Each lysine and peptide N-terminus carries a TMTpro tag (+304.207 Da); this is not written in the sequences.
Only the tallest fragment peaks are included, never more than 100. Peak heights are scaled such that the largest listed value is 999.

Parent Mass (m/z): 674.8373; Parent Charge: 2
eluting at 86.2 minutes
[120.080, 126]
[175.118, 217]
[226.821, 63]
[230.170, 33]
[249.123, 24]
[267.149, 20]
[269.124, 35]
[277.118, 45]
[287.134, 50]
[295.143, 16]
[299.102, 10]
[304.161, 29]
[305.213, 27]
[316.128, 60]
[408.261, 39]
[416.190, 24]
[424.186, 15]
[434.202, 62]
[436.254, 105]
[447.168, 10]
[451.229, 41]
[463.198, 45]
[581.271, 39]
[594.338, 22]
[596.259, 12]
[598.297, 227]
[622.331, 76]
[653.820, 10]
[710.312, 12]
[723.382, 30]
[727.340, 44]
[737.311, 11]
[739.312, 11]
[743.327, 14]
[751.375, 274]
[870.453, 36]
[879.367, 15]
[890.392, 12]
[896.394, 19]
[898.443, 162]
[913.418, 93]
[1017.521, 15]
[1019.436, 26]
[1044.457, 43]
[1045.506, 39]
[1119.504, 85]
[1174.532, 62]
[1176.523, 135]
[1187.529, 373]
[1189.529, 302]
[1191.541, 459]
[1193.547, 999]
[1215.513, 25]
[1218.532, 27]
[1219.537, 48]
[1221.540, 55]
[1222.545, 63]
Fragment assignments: 175.118: y_1 +R, 304.161: y_2 +E, 451.229: y_3 +F, 598.297: y_4 +F, 727.340: y_5 +E, 913.418: y_6 +W, 436.254: b_1 +M, 622.331: b_2 +W, 751.375: b_3 +E, 898.443: b_4 +F, 1045.506: b_5 +F, 287.134: y_2-17, 434.202: y_3-17, 581.271: y_4-17, 710.312: y_5-17, 896.394: y_6-17, 408.261: a_1, 594.338: a_2, 723.382: a_3, 870.453: a_4, 1017.521: a_5, 424.186: internal EFF, 463.198: internal WEF, 120.080: imm. F, 305.213: tag ion
Rank 1: MWEFFER
ID confidence: confident, 99%
Mods: only the fixed ones
Elemental formula: C58[13C]7H90N12[15N]2O15S
Calculated mass: 1347.6606 Da
Bonds covered: 6 of 6
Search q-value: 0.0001
Residues the ladder does not order: none

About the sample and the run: Protein cleavage by trypsin. Spectra from Orbitrap Fusion Lumos.